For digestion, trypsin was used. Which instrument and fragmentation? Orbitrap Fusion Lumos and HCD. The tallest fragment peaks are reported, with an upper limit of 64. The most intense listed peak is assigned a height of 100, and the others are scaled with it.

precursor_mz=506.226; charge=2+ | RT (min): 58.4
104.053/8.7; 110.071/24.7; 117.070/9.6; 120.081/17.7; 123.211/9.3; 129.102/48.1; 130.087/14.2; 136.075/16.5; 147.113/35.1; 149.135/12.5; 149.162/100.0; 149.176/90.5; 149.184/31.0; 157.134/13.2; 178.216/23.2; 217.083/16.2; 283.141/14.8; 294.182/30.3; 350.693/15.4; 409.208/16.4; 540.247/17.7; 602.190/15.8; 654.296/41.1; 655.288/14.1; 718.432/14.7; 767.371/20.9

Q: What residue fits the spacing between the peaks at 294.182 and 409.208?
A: Measured gap 115.026 versus residue mass 115.027: a match to aspartate (D).

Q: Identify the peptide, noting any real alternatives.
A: EDLNMDFK (99%)

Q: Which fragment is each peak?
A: 147.113: y1, 294.182: y2, 409.208: y3, 540.247: y4, 654.296: y5, 767.371: y6, 129.102: y1-H2O, 130.087: y1-NH3, 217.083: a2, 104.053: Imm-M, 120.081: Imm-F

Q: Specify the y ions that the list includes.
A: y1, y2, y3, y4, y5 and y6.

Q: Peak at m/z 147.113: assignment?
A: Ion y1 is the peak at m/z 147.113: the last residue (K), charge 1+.

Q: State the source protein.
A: Interleukin-1 receptor type 2 (EGK_05626, A0A8J8XTE9), residues 318 to 325 (shared; other genes: 1).

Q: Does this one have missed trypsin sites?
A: None were missed.